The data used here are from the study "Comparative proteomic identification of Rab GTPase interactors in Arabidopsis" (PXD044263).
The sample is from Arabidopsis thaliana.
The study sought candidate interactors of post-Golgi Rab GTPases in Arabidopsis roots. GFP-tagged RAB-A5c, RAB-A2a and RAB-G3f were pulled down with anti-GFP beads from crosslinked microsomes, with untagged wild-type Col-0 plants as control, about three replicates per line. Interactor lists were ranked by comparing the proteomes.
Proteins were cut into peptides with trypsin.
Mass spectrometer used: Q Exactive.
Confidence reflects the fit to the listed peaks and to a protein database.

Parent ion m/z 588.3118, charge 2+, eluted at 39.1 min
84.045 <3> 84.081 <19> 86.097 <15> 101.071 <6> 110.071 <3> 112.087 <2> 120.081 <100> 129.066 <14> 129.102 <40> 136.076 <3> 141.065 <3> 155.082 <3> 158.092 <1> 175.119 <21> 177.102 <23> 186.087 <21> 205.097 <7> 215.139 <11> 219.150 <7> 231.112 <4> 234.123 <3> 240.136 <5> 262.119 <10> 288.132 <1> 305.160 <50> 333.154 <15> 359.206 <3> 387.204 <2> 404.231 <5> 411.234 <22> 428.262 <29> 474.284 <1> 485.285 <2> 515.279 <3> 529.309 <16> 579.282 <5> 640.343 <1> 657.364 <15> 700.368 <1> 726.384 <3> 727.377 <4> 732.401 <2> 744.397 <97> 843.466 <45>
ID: AGGFVSQTPGVR (99%)
Chemical formula: C51H82N16O16 | Calculated monoisotopic mass: 1174.6095 Da | Precursor error: -0.4 ppm | Bonds covered: 8 of 11 | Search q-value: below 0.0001 | Protein's organism: Arabidopsis thaliana
Fragment annotation: 175.119: y1 +R; 428.262: y4 +PGV; 529.309: y5 +T; 657.364: y6 +Q; 744.397: y7 +S; 843.466: y8 +V; 129.066: b2 +AG; 186.087: b3 +G; 333.154: b4 +F; 411.234: y4-NH3; 640.343: y6-NH3; 726.384: y7-H2O; 727.377: y7-NH3; 515.279: y10-H2O++; 101.071: a2; 158.092: a3; 305.160: a4; 155.082: internal PG; 177.102: internal GF-CO; 205.097: internal GF; 262.119: internal GGF; 84.045: imm. Q-NH3; 112.087: imm. R-NH3; 120.081: imm. F